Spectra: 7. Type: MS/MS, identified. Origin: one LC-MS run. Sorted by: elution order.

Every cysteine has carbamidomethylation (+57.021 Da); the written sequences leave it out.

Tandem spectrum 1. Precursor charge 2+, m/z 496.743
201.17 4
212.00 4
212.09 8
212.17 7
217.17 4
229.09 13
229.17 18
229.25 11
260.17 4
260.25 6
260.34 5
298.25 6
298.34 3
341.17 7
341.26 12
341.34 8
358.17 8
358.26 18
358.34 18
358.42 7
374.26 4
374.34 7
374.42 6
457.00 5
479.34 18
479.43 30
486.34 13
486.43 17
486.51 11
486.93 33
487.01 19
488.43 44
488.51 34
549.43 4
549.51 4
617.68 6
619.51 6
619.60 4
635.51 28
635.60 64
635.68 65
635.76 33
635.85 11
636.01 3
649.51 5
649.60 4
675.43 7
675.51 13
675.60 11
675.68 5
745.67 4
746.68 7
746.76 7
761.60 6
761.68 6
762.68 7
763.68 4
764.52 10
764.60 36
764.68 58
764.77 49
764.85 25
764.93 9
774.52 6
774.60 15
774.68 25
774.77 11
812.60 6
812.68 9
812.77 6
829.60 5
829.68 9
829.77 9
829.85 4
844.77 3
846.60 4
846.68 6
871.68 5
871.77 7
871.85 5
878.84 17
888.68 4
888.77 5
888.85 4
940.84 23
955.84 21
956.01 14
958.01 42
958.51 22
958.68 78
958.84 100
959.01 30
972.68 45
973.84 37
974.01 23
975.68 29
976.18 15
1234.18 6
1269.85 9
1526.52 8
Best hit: NNEFNNLK
Confidence in the match: highly likely, 90%
Modifications: none | Theoretical neutral mass: 991.4723 Da | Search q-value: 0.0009
Assigned peaks: b2-17 212.17; b2 229.17; y2 260.25; b3-17 341.26; b3 358.34; y3 374.34; y4 488.51; y5-18 617.68; b5 619.51; y5 635.68; y6-18 746.76; y6 764.68; b7-17 829.68; b7 846.68; y7 878.84

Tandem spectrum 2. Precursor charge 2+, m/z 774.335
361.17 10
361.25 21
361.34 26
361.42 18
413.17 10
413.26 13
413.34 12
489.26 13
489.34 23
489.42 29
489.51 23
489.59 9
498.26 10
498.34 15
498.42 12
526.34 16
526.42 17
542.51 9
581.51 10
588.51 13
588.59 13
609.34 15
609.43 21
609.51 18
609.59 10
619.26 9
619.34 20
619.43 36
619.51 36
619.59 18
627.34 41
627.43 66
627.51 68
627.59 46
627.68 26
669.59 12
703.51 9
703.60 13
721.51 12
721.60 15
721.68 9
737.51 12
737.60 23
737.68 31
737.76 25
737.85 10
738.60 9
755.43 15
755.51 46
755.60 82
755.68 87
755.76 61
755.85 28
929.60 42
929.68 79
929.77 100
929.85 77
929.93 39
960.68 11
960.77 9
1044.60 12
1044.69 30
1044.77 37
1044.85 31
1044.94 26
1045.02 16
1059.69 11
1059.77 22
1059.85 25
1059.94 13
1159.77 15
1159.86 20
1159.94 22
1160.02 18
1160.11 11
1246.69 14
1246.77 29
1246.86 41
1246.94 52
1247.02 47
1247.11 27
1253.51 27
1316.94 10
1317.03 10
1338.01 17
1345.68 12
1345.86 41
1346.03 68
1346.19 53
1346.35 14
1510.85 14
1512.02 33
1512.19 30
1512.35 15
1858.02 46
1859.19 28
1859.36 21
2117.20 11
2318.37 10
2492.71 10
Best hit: MAVSDDPEDVQEGR
Confidence in the match: highly likely, 90%
Modifications: none | Theoretical neutral mass: 1546.6570 Da | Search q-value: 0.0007
Assigned peaks: y3 361.34; y4 489.42; y5 588.51; b6 619.51; y6 703.60; y8 929.77; b9 960.68; y9 1044.77; b10 1059.85; y10 1159.94; y11 1246.94; b12 1317.03; y12 1346.03

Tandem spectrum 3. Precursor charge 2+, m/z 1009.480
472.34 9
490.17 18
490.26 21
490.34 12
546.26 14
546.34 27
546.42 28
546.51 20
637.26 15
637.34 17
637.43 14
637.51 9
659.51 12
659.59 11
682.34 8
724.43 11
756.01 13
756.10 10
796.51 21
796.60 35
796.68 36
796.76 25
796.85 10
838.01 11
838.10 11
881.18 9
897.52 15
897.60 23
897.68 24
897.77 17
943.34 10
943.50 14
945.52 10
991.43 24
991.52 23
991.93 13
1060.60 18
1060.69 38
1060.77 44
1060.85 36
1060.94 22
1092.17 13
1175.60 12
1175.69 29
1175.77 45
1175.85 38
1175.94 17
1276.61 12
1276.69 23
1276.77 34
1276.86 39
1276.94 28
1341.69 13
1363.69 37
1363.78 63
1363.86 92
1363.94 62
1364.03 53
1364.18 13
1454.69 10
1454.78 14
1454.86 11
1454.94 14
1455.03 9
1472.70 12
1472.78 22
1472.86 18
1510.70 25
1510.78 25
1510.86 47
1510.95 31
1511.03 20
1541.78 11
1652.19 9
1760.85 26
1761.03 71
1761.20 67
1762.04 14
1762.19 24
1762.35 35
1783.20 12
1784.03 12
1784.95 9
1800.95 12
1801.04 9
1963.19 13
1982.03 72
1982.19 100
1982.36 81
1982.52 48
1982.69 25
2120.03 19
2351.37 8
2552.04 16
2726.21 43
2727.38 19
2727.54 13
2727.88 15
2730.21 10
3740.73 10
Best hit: EQSYFSTDYTHLSQIAK
Confidence in the match: highly likely, 90%
Modifications: none | Theoretical neutral mass: 2016.9429 Da | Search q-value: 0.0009
Assigned peaks: b4-18 490.26; y5 546.42; b5-18 637.34; y6 659.51; b6-18 724.43; y13^2 756.01; y7 796.68; y15^2 881.18; y8 897.68; y9 1060.77; y10 1175.77; y11 1276.86; b11-18 1341.69; y12 1363.86; b12-18 1454.94; b12 1472.78; y13 1510.86; b13-18 1541.78; y15 1761.03; b15 1800.95

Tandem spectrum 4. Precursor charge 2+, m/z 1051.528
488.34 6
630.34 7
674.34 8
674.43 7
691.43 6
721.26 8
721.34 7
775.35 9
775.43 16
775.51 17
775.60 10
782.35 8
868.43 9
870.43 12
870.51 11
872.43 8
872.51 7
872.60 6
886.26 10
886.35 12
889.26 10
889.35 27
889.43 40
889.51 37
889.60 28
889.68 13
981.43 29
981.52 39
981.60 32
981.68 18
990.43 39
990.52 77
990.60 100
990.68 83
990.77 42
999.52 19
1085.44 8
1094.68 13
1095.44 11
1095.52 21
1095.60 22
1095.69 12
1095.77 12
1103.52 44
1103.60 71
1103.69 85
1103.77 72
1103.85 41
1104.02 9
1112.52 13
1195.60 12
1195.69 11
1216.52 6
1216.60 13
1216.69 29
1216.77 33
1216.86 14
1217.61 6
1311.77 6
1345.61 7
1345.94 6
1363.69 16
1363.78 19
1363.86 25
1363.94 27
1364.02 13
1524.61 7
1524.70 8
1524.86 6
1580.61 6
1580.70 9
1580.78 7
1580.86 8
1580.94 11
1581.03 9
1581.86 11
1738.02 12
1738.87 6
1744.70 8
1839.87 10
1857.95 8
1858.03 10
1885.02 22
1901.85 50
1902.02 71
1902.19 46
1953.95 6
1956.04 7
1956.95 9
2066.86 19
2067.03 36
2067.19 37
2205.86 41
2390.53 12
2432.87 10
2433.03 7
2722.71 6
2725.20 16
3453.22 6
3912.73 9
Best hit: VTYGTGCFILTNTGEEIVK
Confidence in the match: almost certain, 99%
Modifications: only the fixed ones | Theoretical neutral mass: 2101.0402 Da | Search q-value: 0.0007
Assigned peaks: y4 488.34; y6 674.34; b7-18 721.26; y7 775.51; b8-18 868.43; y16^2 870.43; y8-17 872.43; b8 886.35; y8 889.43; b9-18 981.52; y9 990.60; b9 999.52; b10-18 1094.68; y10 1103.69; b10 1112.52; b11-18 1195.60; y11 1216.77; y12-18 1345.61; y12 1363.94; y14 1580.94; b17-17 1839.87; y17-17 1885.02; y17 1902.02; b18 1956.04; b18 M+1 1956.95

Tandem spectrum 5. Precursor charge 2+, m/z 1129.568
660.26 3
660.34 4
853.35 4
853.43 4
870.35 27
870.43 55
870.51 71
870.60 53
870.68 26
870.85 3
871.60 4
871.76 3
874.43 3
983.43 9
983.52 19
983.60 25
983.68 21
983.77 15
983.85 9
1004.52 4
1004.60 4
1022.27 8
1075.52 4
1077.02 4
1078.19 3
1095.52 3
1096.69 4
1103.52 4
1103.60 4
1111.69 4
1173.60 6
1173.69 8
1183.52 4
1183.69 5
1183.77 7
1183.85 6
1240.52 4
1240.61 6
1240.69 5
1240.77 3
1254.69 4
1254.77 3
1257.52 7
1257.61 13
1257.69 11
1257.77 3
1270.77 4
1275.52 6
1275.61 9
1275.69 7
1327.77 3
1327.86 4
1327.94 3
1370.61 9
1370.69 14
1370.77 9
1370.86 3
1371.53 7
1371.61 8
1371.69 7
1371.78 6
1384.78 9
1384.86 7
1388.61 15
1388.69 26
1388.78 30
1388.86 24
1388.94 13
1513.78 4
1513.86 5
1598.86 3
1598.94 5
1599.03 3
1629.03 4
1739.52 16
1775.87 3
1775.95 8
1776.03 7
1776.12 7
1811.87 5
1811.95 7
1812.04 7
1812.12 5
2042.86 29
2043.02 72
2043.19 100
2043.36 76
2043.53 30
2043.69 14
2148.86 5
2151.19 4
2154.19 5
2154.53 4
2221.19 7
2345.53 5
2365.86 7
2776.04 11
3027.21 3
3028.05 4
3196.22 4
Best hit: TNPGIFDEGGSSILPINVGNEK
Confidence in the match: almost certain, 99%
Modifications: none | Theoretical neutral mass: 2257.1226 Da | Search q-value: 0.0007
Assigned peaks: y6 660.34; y8-17 853.43; y8 870.51; b8 874.43; y9 983.60; y20^2 1022.27; b11 1075.52; y10 1096.69; y11 1183.77; b13-18 1257.61; y12 1270.77; b13 1275.61; y13 1327.86; b14-18 1370.69; b14-17 1371.78; y14 1384.78; b14 1388.78; y15 1513.86; b16 1598.94; y16 1629.03; y17 1775.95; b18 1812.04; y20 2043.19

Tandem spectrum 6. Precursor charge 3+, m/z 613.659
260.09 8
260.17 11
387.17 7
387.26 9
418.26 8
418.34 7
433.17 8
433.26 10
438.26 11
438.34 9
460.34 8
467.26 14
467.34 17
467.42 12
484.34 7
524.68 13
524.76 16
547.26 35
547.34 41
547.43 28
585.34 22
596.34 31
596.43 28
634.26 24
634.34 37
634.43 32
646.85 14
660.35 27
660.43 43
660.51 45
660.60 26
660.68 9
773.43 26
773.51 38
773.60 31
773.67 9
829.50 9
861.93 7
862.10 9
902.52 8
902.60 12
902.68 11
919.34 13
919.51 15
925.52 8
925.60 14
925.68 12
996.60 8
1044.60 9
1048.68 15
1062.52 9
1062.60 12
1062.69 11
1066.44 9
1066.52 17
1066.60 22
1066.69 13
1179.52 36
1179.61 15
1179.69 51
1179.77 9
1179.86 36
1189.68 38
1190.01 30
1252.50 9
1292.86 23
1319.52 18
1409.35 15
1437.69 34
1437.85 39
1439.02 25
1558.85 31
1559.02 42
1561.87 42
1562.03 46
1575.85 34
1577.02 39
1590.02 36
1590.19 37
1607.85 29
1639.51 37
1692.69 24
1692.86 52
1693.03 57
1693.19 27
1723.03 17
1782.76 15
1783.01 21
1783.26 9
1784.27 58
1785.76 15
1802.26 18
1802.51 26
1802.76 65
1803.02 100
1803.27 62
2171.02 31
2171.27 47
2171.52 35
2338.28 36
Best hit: YEELVTTTEILETGIK
Confidence in the match: highly likely, 90%
Modifications: none | Theoretical neutral mass: 1837.9561 Da | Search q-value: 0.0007
Assigned peaks: y2 260.17; y7^2 387.26; y4 418.26; b8-18^2 460.34; b9-18^2 524.76; y5 547.34; b5 634.34; b11^2 646.85; y6 660.51; y7 773.51; y15-18^2 829.50; y8 902.60; b8-18 919.51; b9 1066.60; b10 1179.69; b11 1292.86; b15 1693.03

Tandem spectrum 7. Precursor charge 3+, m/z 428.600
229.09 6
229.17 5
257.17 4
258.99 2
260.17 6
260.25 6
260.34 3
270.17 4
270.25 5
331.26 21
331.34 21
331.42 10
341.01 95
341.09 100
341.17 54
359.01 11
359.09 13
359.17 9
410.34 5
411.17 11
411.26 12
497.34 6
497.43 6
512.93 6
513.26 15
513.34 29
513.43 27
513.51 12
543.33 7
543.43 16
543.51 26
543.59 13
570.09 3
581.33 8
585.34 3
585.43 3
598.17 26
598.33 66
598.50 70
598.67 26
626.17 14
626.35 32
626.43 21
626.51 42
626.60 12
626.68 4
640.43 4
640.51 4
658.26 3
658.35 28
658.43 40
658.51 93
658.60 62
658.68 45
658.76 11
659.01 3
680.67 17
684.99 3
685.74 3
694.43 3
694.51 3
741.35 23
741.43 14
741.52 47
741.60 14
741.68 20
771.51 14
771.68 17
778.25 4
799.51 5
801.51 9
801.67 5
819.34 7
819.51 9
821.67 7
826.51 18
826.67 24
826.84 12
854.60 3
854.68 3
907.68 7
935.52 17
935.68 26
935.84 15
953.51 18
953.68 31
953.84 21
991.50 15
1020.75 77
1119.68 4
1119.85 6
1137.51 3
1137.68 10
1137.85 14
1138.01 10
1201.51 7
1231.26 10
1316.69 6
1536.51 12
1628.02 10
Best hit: RIGWLDLVALK
Confidence in the match: highly likely, 90%
Modifications: none | Theoretical neutral mass: 1282.7761 Da | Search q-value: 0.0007
Assigned peaks: b4^2 257.17; y2 260.25; b2 270.25; y3 331.26; b9^2 512.93; b4 513.34; y5 543.51; b5 626.51; y6-18 640.51; y6 658.51; b6 741.52; y7 771.68; b7 854.60; b8-18 935.68; b8 953.68; b10-18 1119.85; b10 1137.85

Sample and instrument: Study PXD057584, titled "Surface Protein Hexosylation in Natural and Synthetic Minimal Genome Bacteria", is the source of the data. The study's record names Mycoplasmoides genitalium G37 and Mycoplasma mycoides subsp. capri str. GM12. Recorded for this sample: strain: JCVI-Syn3A; material: membrane-enriched cell fraction; genotype: synthetic minimal genome; medium: SP4 medium with 3 mg/mL maltose; time: stationary phase; extract: trypsin/Lys-C digest, C18 cleanup. Protein digestion was performed with trypsin. Instrument used: LTQ Orbitrap Velos Pro. Expect fragment mass errors of up to 0.5 m/z.